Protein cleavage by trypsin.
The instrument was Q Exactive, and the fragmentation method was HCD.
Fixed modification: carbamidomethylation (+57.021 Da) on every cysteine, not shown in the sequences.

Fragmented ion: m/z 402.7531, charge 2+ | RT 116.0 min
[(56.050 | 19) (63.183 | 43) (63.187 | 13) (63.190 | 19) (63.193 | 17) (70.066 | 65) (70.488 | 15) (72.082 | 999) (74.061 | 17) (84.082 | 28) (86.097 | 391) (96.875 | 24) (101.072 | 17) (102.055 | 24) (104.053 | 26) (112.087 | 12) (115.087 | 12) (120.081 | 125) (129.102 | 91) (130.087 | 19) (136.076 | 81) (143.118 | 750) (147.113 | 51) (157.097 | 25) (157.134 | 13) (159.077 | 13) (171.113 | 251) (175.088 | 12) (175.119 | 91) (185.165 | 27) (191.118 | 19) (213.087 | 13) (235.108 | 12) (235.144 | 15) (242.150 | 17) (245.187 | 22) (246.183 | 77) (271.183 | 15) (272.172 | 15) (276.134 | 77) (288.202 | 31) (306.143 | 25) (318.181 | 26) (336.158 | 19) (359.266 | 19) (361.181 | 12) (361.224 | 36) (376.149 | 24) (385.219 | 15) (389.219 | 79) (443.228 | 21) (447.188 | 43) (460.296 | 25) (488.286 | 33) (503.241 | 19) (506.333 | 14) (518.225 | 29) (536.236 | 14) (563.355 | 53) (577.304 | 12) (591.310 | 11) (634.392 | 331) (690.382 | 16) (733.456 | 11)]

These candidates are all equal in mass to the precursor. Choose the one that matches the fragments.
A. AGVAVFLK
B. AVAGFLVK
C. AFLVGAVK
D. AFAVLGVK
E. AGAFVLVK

Final answer: B, AVAGFLVK. Matched b and y fragment ions: 3 for A, 9 for B, 4 for C, 4 for D and 4 for E.

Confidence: high
Marked peaks: {"72.082": "V immonium", "84.082": "K-NH3 immonium", "86.097": "L/I immonium", "120.081": "F immonium", "129.102": "y1-H2O", "130.087": "y1-NH3", "143.118": "a2", "147.113": "y1", "171.113": "b2", "242.150": "b3", "246.183": "y2", "276.134": "internal-AGF", "318.181": "internal-GFL", "359.266": "y3", "389.219": "internal-AGFL", "506.333": "y4", "563.355": "y5", "634.392": "y6", "733.456": "y7"}